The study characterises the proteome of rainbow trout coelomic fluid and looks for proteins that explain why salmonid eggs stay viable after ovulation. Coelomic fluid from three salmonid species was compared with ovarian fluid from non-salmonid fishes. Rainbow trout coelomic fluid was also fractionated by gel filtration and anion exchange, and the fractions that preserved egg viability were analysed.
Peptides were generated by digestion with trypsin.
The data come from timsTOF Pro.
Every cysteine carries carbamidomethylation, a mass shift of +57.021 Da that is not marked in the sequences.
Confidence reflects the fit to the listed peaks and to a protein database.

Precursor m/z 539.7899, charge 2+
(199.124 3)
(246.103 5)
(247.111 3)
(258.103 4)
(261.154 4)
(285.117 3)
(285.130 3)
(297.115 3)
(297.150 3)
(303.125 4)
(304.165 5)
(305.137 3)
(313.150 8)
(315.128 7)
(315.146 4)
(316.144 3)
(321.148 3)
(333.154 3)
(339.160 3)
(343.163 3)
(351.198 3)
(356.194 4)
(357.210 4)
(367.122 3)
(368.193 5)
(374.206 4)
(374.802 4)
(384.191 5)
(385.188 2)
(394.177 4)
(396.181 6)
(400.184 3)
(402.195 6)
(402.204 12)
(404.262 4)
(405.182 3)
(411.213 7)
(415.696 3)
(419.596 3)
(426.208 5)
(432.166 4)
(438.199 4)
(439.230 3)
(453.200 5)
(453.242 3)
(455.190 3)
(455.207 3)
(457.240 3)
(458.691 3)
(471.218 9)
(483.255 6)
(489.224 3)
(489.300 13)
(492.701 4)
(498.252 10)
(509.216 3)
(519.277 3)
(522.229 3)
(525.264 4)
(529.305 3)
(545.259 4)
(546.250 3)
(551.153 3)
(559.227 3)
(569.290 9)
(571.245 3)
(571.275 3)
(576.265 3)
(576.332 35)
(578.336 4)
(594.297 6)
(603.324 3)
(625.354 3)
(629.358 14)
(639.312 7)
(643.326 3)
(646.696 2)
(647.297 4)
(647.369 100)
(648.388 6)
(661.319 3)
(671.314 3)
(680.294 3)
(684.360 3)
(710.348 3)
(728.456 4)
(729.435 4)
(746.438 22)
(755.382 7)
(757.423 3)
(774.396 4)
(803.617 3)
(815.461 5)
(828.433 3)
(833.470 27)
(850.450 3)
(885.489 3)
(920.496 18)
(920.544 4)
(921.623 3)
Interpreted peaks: 489.300 y5 | 576.332 y6 | 647.369 y7 | 746.438 y8 | 833.470 y9 | 920.496 y10 | 647.297 b8 | 629.358 y7-H2O | 815.461 y9-H2O | 315.128 b4-H2O
Potential peptides: {"SASSVASGSVVK": 0.99}
Calculated mass: 1077.5666 Da | Explained intensity: 41% | Backbone bonds with an ion: 7 of 11 | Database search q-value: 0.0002 | From protein: Complement C4-B isoform X1 (c4b, A0A6P6R371) | Residues whose order the peaks leave open: S1-A2, S9-K12